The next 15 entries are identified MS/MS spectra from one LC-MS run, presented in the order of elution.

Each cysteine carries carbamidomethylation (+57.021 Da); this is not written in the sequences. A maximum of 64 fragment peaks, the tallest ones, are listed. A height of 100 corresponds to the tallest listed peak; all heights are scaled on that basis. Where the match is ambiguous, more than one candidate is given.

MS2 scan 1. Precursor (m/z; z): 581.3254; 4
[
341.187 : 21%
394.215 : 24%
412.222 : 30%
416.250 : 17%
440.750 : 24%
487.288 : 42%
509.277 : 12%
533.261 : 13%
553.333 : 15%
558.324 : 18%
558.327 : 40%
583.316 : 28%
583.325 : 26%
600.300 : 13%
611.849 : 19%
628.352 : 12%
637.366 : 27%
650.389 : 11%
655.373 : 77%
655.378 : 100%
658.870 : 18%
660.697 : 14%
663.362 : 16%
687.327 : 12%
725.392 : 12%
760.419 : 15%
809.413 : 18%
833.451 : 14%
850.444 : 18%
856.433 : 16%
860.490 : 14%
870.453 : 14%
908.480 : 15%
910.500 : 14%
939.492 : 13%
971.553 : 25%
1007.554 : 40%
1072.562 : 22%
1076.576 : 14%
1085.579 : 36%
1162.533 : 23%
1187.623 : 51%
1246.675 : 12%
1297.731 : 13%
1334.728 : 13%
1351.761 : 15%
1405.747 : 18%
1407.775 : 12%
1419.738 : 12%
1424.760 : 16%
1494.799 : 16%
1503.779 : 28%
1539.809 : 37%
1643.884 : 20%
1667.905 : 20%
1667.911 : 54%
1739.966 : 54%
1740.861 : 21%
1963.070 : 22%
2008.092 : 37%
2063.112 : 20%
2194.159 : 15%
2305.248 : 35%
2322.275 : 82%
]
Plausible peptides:
1. KDNPKPEVVKSETSKPAATAPK [99%]
Peak identities: internal PAATA at 412.222, y4 at 416.250, y5 at 487.288, internal PEVVK at 553.333, y6 at 558.324, b5 at 583.316, b11^2 at 611.849, y7-H2O at 637.366, internal PKPEVV at 650.389, y7 at 655.378, b7 at 809.413, b8 at 908.480, y10 at 971.553, b9 at 1007.554, y12 at 1187.623, y13-H2O at 1297.731, b14 at 1539.809, b15 at 1667.905, y17 at 1739.966, b19 at 2008.092, y21 at 2194.159, p at 2322.275

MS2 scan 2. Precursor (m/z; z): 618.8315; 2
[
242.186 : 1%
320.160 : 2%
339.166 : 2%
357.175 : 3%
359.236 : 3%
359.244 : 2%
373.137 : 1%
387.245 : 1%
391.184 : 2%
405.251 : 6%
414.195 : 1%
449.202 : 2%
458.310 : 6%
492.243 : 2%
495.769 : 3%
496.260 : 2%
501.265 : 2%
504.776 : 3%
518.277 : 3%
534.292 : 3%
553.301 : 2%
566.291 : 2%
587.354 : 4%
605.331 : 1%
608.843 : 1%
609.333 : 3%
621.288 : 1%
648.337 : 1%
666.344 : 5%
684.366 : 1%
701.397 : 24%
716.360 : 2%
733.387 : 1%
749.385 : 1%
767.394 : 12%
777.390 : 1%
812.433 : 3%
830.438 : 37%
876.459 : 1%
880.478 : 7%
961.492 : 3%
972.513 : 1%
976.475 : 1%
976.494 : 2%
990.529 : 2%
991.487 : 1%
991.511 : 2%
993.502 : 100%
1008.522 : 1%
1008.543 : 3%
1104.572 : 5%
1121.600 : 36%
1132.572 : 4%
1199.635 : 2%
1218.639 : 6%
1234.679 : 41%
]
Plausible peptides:
1. EVQLTFKDEK [90%]
Peak identities: b3-H2O at 339.166, b3 at 357.175, y3 at 391.184, y8-H2O^2 at 495.769, y8-NH3^2 at 496.260, y4-H2O at 501.265, y8^2 at 504.776, b5-H2O at 553.301, y5-H2O at 648.337, y5 at 666.344, y6-H2O at 749.385, y6 at 767.394, y7 at 880.478, b8 at 961.492, y8-H2O at 990.529, y8-NH3 at 991.511, y8 at 1008.543

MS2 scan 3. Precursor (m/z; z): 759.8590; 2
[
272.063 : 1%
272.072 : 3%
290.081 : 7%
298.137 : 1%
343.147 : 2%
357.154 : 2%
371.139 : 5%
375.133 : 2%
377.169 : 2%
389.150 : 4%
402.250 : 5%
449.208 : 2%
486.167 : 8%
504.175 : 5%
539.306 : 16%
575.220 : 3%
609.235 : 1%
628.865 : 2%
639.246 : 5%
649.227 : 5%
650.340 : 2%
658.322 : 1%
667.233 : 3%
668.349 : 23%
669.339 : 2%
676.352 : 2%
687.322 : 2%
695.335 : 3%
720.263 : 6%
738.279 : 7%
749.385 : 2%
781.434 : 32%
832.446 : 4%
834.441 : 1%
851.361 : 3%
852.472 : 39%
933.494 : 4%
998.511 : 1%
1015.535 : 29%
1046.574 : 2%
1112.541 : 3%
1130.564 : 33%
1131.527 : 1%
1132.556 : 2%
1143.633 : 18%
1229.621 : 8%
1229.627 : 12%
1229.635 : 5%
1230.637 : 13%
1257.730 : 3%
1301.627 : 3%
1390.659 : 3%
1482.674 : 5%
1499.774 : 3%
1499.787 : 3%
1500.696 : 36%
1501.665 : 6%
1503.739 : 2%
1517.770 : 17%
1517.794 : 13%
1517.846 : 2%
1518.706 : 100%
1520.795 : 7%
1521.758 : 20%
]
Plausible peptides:
1. ECVDYAIEHNLR [99%]
Peak identities: b2-H2O at 272.072, b2 at 290.081, b3-H2O at 371.139, internal CVD at 375.133, b3 at 389.150, y3 at 402.250, internal VDYA at 449.208, b4-H2O at 486.167, b4 at 504.175, y4 at 539.306, b5-H2O at 649.227, y5-H2O at 650.340, y5 at 668.349, y11^2 at 695.335, b6-H2O at 720.263, b6 at 738.279, y6 at 781.434, b7 at 851.361, y7 at 852.472, y8-NH3 at 998.511, y8 at 1015.535, y9-H2O at 1112.541, y9 at 1130.564, y10 at 1229.627, y10 isotope at 1230.637, p at 1518.706
Likely co-fragmented peptide: CTLPLTGVNCVKR/2 at m/z 759.40, with y7 at 832.446, y8 at 933.494, y9 at 1046.574, y10 at 1143.633

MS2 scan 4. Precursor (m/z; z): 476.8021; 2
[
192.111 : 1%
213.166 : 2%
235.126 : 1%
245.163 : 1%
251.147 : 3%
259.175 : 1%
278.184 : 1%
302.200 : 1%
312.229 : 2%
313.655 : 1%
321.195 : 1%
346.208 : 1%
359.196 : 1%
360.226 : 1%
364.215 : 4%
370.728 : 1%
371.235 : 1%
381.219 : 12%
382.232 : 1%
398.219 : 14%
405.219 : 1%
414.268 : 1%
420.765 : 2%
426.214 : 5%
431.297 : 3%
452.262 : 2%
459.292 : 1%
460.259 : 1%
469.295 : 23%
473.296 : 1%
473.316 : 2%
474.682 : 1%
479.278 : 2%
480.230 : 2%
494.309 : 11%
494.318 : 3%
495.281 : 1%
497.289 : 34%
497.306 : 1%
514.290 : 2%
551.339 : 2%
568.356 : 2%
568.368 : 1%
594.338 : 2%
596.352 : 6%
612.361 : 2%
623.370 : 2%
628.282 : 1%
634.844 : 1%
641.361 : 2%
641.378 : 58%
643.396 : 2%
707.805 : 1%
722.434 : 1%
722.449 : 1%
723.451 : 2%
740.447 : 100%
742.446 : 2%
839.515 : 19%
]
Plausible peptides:
1. LVVFLHPK [99%]
Peak identities: b3 at 312.229, y5^2 at 321.195, internal VFL at 360.226, y6^2 at 370.728, internal FLH at 398.219, y4 at 494.309, internal VFLH at 497.289, y5 at 641.378, y6 at 740.447, y7 at 839.515

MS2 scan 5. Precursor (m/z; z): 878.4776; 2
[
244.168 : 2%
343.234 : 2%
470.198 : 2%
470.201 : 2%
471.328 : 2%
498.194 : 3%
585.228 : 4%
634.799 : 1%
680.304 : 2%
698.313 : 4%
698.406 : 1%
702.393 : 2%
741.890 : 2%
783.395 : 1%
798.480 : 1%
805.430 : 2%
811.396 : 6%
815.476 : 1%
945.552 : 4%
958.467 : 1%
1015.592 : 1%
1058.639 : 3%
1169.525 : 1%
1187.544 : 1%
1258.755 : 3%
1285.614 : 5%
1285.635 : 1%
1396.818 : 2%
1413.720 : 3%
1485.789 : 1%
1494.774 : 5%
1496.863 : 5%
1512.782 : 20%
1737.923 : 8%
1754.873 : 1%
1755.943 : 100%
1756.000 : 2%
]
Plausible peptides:
1. GSDTHSLIFNNVKVPK [99%]
Peak identities: y2 at 244.168, y3 at 343.234, a5 at 470.201, y4 at 471.328, b5 at 498.194, b6 at 585.228, b12-NH3^2 at 634.799, b7-H2O at 680.304, b7 at 698.313, y12^2 at 698.406, y7 at 798.480, b15^2 at 805.430, b8 at 811.396, y8 at 945.552, b9 at 958.467, y9 at 1058.639, b11-NH3 at 1169.525, y11 at 1258.755, b12 at 1285.614, b13 at 1413.720, b14-H2O at 1494.774, y13 at 1496.863, b14 at 1512.782, p at 1755.943

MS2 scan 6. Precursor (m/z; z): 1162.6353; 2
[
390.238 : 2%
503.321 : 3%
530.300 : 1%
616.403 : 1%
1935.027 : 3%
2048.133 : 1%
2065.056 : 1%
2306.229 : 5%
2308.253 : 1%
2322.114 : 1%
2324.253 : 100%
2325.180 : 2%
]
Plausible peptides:
1. YLIISAANATNGNELYIKDLK [90%]
Peak identities: b3 at 390.238, b4 at 503.321, y5 at 616.403, y18 at 1935.027, y19 at 2048.133, b19 at 2065.056, p at 2324.253

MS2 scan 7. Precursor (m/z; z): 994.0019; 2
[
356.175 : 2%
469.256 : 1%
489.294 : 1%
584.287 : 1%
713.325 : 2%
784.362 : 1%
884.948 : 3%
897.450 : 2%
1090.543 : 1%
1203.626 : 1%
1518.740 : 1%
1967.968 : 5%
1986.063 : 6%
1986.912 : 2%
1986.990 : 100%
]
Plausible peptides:
1. AFHIDEALNGMAIDKWR [90%]
Peak identities: b3 at 356.175, b4 at 469.256, y3 at 489.294, b5 at 584.287, b6 at 713.325, b7 at 784.362, y15^2 at 884.948, b8 at 897.450, y9 at 1090.543, y10 at 1203.626, y13 at 1518.740, p at 1986.990

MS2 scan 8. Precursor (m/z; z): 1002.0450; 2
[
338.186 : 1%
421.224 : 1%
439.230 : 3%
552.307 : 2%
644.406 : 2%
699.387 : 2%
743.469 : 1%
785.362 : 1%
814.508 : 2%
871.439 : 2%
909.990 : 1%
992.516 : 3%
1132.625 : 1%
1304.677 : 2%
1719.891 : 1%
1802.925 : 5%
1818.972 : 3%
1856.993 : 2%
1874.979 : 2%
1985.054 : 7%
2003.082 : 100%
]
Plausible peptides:
1. ALVEAEGDFEKAVDILRK [90%]
Peak identities: y5 at 644.406, y6 at 743.469, b8 at 785.362, y7 at 814.508, y16^2 at 909.990, y15 at 1719.891, y16 at 1818.972, b17 at 1856.993, p at 2003.082

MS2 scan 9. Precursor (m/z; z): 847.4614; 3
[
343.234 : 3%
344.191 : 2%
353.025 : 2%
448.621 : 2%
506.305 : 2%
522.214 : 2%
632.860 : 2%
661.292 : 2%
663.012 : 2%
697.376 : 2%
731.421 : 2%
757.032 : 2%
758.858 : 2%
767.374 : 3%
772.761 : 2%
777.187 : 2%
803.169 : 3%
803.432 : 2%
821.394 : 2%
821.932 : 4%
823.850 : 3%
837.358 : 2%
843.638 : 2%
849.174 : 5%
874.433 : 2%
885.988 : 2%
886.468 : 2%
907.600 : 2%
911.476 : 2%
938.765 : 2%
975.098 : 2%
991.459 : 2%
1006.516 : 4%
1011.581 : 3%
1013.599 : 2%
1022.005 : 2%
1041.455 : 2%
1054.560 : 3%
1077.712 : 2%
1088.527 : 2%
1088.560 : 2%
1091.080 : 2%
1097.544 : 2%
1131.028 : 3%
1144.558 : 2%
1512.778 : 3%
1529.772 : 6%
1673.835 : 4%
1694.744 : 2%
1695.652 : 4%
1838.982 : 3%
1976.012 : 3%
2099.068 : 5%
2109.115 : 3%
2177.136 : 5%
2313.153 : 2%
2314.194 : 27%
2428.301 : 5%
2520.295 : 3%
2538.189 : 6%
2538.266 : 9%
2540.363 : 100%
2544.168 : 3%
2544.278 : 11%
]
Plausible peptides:
1. ILHADFYQLADNKPVIMEVPVK [90%]
Peak identities: y3 at 343.234, y9^2 at 506.305, b6 at 697.376, b16-NH3^2 at 911.476, y9 at 1011.581, b13-NH3 at 1512.778, b13 at 1529.772, b16 at 1838.982, b18 at 2099.068, y19 at 2177.136, y20 at 2314.194, p at 2540.363

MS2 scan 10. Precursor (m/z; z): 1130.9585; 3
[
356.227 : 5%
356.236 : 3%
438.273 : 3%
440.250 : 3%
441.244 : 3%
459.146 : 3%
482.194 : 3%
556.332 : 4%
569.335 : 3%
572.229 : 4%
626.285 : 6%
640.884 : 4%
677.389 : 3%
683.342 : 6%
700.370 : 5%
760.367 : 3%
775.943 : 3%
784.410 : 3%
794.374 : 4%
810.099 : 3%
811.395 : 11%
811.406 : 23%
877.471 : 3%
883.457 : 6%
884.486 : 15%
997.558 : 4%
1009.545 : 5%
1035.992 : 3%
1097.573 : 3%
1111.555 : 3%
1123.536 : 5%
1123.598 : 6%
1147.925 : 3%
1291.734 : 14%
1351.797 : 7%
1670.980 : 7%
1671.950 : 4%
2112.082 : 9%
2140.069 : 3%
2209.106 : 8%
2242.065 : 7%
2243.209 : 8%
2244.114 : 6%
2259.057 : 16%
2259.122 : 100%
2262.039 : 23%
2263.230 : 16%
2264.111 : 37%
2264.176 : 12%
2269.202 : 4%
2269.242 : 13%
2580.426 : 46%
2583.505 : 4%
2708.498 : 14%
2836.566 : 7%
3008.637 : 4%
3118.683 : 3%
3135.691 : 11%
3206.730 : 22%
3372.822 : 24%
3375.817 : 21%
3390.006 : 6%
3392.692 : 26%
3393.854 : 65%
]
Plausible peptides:
1. AIAGAGNQQPTIGTGNIIYAQAGLLLPSQAEKPK [90%]
Peak identities: internal QPTI at 440.250, b6 at 441.244, y12^2 at 640.884, b8 at 683.342, y15^2 at 775.943, b9-NH3 at 794.374, b9 at 811.406, y8 at 884.486, y9 at 997.558, y13 at 1351.797, b24-NH3 at 2264.176, y22 at 2269.242, y25 at 2580.426, y26 at 2708.498, y27 at 2836.566, y31-NH3 at 3118.683, y31 at 3135.691, y32 at 3206.730

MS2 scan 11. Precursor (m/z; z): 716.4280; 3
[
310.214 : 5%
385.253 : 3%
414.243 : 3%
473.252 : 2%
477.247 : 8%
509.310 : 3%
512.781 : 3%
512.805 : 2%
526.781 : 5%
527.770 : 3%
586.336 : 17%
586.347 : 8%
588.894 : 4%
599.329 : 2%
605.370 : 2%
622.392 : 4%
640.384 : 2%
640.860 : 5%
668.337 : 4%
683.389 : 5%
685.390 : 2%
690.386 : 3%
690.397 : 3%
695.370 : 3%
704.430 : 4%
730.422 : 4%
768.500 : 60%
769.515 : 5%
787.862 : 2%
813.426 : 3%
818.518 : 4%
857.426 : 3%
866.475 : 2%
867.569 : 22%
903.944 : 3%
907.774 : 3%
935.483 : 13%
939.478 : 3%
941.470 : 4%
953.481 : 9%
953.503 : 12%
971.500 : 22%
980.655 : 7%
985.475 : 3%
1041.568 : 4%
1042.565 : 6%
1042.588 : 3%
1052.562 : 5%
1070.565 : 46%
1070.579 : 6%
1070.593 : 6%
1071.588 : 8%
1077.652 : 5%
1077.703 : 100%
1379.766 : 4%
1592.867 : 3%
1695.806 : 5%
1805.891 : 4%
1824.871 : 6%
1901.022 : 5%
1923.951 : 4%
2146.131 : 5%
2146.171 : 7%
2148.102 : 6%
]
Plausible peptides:
1. LKACIPGGSSVPIVPANLLLK [90%]
Peak identities: internal VPI at 310.214, b4 at 473.252, b10-H2O^2 at 477.247, internal PANLL at 509.310, b11-H2O^2 at 526.781, b5 at 586.336, y11^2 at 588.894, internal PANLLL at 622.392, b13^2 at 640.860, b6 at 683.389, b14^2 at 690.386, y14^2 at 704.430, y7 at 768.500, y8 at 867.569, b10-H2O at 953.481, b10 at 971.500, y9 at 980.655, a11 at 1042.565, b11-H2O at 1052.562, b11 at 1070.565, y10 at 1077.703, b14 at 1379.766

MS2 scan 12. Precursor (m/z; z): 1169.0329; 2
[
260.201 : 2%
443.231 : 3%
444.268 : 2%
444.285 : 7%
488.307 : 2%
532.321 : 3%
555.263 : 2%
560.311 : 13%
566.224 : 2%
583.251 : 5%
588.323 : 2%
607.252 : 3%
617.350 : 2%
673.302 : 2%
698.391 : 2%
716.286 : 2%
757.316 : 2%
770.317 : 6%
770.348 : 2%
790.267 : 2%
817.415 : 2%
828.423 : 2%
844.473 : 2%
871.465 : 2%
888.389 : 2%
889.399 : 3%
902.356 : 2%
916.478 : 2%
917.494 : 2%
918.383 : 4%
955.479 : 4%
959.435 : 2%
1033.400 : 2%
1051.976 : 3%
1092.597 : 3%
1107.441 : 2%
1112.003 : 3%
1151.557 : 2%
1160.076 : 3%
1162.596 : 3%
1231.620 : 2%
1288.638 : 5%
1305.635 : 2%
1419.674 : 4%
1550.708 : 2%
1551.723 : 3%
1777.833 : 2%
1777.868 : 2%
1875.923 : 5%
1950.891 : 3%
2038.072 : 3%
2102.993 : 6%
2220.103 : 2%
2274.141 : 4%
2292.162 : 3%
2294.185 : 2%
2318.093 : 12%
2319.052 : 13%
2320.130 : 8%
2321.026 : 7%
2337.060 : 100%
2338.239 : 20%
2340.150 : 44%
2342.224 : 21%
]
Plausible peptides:
1. AYANYGFMMGGTNDNLEEVLK [90%]
Peak identities: y2 at 260.201, y4 at 488.307, b5-NH3 at 566.224, b5 at 583.251, y5 at 617.350, b7-NH3 at 770.317, y7 at 844.473, b8 at 918.383, y17^2 at 959.435, y19^2 at 1051.976, y11 at 1231.620, y12 at 1288.638, y13 at 1419.674, y14 at 1550.708, y14 isotope at 1551.723, p at 2337.060

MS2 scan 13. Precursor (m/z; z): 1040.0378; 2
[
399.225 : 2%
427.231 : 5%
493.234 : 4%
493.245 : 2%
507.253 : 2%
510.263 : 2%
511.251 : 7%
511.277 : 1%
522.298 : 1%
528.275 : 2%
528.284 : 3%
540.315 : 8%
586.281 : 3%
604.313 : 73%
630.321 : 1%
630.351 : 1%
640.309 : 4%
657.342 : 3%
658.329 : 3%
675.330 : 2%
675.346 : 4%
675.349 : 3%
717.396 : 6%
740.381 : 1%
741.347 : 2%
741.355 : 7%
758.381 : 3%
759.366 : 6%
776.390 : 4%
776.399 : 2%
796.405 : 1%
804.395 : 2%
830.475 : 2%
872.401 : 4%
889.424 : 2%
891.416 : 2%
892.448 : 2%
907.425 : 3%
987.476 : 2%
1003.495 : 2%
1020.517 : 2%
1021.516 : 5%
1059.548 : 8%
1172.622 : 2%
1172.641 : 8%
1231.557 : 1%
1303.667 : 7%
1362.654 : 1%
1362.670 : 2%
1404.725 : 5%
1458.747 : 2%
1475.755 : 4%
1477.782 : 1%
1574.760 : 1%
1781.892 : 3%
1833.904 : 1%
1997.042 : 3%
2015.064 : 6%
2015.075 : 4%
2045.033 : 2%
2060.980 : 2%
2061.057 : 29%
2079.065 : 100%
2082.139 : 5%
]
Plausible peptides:
1. QGLQTFTMINDLIPNM[Oxidation]VK [99%]
Peak identities: b4 at 427.231, internal FTMI at 493.245, y4 at 507.253, b5-H2O at 510.263, b5-NH3 at 511.251, b5 at 528.275, y5-CH4SO at 540.315, y5 at 604.313, b6-H2O at 657.342, b6-NH3 at 658.329, b6 at 675.346, y6 at 717.396, b7-H2O at 758.381, b7-NH3 at 759.366, b7 at 776.390, y13^2 at 776.399, y7 at 830.475, b8-H2O at 889.424, b8 at 907.425, b9-NH3 at 1003.495, b9 at 1020.517, y9 at 1059.548, y10 at 1172.641, b11-H2O at 1231.557, y11 at 1303.667, b12 at 1362.670, y12 at 1404.725, b13-NH3 at 1458.747, b13 at 1475.755, b16 at 1833.904, p at 2079.065

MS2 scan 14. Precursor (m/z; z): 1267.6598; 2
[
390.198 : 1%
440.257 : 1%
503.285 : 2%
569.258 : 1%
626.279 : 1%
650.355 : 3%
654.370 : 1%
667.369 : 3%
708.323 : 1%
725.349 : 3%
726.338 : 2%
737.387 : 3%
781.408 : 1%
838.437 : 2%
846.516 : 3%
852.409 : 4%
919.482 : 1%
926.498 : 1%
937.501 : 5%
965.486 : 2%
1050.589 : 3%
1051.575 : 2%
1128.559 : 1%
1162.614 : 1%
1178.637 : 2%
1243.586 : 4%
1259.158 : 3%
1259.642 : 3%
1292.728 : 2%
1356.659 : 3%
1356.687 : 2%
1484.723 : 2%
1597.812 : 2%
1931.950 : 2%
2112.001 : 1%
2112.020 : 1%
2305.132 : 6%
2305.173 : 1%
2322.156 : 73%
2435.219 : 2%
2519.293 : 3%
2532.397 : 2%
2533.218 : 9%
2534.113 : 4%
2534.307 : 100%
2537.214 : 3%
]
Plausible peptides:
1. VIPIDENGVLQLDYLDSFLNEK [99%]
Peak identities: y3 at 390.198, y4 at 503.285, internal PIDEN at 569.258, internal PIDENG at 626.279, y5 at 650.355, b6 at 667.369, y6 at 737.387, b7 at 781.408, b8 at 838.437, y7 at 852.409, b9-H2O at 919.482, b9 at 937.501, y8 at 965.486, b10 at 1050.589, y9 at 1128.559, b11 at 1178.637, y10 at 1243.586, p-NH3^2 at 1259.158, y11 at 1356.659, y12 at 1484.723, y13 at 1597.812, y18 at 2112.020, y20-NH3 at 2305.132, y20 at 2322.156, y21 at 2435.219, p at 2534.307

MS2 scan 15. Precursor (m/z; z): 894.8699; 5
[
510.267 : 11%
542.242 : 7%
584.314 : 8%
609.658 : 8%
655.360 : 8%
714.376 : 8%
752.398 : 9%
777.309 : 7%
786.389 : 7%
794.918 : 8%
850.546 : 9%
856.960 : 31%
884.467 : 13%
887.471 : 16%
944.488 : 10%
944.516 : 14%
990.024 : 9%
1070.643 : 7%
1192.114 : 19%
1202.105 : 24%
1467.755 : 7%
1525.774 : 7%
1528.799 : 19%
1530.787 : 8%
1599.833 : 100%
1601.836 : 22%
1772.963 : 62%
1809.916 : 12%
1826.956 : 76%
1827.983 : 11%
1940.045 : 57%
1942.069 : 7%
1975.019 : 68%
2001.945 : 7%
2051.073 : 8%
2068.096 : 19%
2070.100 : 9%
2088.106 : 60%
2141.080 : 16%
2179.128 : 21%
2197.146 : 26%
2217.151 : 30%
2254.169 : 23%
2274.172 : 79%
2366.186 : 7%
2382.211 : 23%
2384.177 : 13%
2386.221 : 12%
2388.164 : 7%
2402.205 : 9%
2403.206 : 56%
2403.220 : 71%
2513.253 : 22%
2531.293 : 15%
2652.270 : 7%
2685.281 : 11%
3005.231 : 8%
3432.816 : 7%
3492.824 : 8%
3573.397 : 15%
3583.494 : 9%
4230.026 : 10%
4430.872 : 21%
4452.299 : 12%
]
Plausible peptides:
1. NINKGQMVKPFEAAALNLQEGEISDPIESEFGYHIIQLVK [90%]
Peak identities: b14^3 at 510.267, b17^3 at 609.658, b6 at 655.360, b7 at 786.389, y7 at 850.546, b16^2 at 856.960, y16^2 at 944.488, y9 at 1070.643, b22^2 at 1192.114, y21^2 at 1202.105, b14 at 1528.799, b15 at 1599.833, y15 at 1772.963, b17-NH3 at 1809.916, b17 at 1826.956, b18 at 1940.045, y17 at 1975.019, b19-NH3 at 2051.073, b19 at 2068.096, y18-H2O at 2070.100, y18 at 2088.106, b20-H2O at 2179.128, b20 at 2197.146, y19 at 2217.151, b21 at 2254.169, y20 at 2274.172, b22-NH3 at 2366.186, y21 at 2403.206, y22-H2O at 2513.253, y22 at 2531.293

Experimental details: In terms of species, the sample is from Chryseobacterium nematophagum. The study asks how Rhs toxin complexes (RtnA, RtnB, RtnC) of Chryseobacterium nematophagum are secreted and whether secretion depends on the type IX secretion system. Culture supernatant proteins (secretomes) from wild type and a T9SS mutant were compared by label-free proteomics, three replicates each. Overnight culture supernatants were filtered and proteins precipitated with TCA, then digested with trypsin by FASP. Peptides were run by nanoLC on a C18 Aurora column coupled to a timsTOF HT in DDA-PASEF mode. Sample conditions: material: culture supernatant (secreted proteins); time: overnight culture; extract: TCA precipitation. Proteolytic enzyme: trypsin. The instrument used was timsTOF HT.